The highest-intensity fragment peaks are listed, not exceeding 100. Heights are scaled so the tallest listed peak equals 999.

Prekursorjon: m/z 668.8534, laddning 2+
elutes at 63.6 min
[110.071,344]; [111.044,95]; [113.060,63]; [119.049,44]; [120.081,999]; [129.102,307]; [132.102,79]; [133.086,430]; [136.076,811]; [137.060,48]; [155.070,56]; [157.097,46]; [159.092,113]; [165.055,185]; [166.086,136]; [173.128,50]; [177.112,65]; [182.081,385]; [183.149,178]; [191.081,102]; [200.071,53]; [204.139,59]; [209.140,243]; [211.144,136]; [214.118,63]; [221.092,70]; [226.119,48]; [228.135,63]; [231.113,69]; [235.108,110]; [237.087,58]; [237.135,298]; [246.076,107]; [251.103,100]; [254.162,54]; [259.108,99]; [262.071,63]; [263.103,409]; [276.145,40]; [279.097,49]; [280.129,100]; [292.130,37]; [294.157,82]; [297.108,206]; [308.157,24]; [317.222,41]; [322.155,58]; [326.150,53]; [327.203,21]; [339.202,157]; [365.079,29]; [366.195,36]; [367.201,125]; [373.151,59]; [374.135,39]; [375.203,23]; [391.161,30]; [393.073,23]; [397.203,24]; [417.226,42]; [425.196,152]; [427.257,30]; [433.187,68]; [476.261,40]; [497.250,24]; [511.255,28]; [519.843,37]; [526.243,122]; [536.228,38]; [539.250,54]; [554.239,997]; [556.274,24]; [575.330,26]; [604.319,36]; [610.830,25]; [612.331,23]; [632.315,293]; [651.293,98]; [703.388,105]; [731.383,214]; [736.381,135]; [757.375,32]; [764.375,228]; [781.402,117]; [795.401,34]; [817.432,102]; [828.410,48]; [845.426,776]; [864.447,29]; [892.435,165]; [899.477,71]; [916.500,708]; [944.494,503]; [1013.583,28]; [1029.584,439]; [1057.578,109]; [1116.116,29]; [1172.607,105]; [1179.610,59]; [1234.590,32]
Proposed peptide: RPYSQVNVLNF (98%)
Molecular formula: C61H93N17O17; Error: -1.0 ppm; Share of listed intensity explained: 44%; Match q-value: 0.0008; From protein: Utrophin (UTRN, P46939); Location: 165-175; Species: Homo sapiens; Precursor neutral mass: 1335.692 Da; Order not fixed by the main ion series: R1-P2, S4-Q5
Ions assigned:
120.081: immonium F
136.076: immonium Y
166.086: y1
237.135: b2-NH3
254.162: b2
263.103: y2-NH3
280.129: y2
327.203: internal NVL
366.195: b6(2+)
375.203: y3-H2O
417.226: b3
604.319: a5
632.315: b5
703.388: a6
731.383: b6
817.432: a7
845.426: b7
916.500: a8
944.494: b8
1029.584: a9
1057.578: b9
Probably co-isolated: HVGMEPLQFDY, charge 2, m/z 668.31; its peaks: y1 182.081, b3 294.157, y2 297.108, b4 425.196, b5 554.239, b6 651.293, b7 764.375, b8 892.435

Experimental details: The biological material was derived from Homo sapiens. Sample conditions: material: lung tumor tissue; clinical group: non-small cell lung carcinoma; extract: MHC class I immunoprecipitation (W6/32), eluted peptides. Digestion: none; peptides measured without protease treatment. Which instrument? orbitrap.